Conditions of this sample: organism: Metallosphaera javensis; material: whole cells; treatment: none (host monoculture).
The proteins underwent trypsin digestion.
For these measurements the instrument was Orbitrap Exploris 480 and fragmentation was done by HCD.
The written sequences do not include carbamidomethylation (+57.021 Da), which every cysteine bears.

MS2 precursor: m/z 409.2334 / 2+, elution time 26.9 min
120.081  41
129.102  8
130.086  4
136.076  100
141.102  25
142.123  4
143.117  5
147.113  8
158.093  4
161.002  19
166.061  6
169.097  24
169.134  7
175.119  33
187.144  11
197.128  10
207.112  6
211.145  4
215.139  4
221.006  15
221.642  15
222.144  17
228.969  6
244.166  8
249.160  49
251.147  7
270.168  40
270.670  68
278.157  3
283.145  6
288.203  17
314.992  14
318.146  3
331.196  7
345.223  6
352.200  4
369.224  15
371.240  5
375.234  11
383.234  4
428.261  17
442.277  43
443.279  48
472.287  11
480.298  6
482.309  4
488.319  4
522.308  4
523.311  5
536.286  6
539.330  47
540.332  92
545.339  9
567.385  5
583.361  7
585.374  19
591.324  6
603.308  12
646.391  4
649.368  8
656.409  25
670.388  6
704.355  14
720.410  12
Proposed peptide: FSTIPPR 0.90
Modifications: none | Formula: C38H60N10O10 | Calculated mass: 816.4494 Da | Explained intensity: 12% | Bond coverage: 5 of 6
Fragment annotation: 120.081 (F immonium); 158.093 (y1-17); 175.119 (y1); 207.112 (a2); 318.146 (b3-18); 352.200 (y3-17); 369.224 (y3); 482.309 (y4); 583.361 (y5); 670.388 (y6)